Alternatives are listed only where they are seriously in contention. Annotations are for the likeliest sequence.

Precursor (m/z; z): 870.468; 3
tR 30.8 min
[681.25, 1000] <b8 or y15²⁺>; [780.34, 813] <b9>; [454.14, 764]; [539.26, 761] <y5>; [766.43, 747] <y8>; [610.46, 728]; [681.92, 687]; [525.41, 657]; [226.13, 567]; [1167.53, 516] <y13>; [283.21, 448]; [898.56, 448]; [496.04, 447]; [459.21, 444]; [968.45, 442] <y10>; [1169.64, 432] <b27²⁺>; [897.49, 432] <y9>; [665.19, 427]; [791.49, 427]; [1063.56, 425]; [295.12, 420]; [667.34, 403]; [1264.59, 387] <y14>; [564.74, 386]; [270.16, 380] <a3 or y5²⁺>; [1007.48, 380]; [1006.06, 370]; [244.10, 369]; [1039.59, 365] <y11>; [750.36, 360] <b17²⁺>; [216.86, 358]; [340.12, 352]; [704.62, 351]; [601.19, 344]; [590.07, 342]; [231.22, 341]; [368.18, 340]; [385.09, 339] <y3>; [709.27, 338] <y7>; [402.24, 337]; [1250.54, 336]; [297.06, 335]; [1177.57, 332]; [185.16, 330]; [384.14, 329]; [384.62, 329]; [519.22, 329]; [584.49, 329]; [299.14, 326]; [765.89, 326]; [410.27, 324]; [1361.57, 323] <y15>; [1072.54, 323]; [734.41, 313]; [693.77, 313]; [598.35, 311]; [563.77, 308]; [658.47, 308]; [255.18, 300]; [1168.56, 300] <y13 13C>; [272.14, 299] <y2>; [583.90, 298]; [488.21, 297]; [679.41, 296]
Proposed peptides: {"LSPAGASPVVPGQSPPGAAAMGVAGPIPR": "firm, 99%"}
Modifications: none
Formula: C115H189N33O34S
Calculated monoisotopic mass: 2608.3795 Da
Matched intensity: 31%
Bonds covered: 13 of 28
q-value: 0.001
Species: Chlamydomonas reinhardtii

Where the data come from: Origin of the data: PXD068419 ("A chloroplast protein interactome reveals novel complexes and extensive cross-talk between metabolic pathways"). The sample was obtained from Chlamydomonas reinhardtii. Proteolysis was carried out with trypsin. Acquired on Orbitrap Fusion Lumos. Fragment masses are of low resolution, good to about 0.5 m/z.